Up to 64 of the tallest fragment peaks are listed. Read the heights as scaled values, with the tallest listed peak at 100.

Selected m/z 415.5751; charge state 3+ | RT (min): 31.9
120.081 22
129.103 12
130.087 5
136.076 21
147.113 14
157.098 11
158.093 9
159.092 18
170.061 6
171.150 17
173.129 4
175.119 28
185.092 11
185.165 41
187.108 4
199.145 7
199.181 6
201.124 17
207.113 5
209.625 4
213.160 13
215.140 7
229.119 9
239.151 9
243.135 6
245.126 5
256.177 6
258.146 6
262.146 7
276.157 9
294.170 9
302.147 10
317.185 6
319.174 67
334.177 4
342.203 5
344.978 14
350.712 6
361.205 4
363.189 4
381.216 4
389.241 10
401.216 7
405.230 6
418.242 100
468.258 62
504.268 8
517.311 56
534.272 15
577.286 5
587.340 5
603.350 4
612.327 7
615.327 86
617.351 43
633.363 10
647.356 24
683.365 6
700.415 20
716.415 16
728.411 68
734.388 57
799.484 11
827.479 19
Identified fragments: 175.119 is y1+ +R, 319.174 is y3+ +GS, 418.242 is y4+ +V, 209.625 is y4++, 517.311 is y5+ +V, 256.177 is b2+ +VR, 468.258 is b4+ +PD, 615.327 is b5+ +F, 728.411 is b6+ +L, 827.479 is b7+ +V, 158.093 is y1-NH3+, 245.126 is y2-NH3+, 302.147 is y3-NH3+, 401.216 is y4-NH3+, 239.151 is b2-NH3+, 120.081 is b2-NH3++, 700.415 is a6+, 799.484 is a7+, 129.103 is int. VG-CO, 157.098 is int. VG, 171.150 is int. VV-CO, 185.165 is int. LV-CO, 199.145 is int. VV, 213.160 is int. LV
Ranked matches:
  VRPDFLVVGSR (99%)
Elemental formula: C56H93N17O15 | Observed mass: 1243.703 Da | Residues the ladder does not order: V1-R2, P3-D4, G9-S10

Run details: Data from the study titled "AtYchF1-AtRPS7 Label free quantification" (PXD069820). Sampled organism(s): Arabidopsis thaliana. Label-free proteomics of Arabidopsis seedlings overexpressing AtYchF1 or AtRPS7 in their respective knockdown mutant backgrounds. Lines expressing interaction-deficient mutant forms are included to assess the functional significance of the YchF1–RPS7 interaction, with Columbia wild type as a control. Conditions of this sample: material: whole seedlings; time: 11 days old. Protein digestion was performed with trypsin. Run on Orbitrap Fusion Lumos, fragmented with HCD.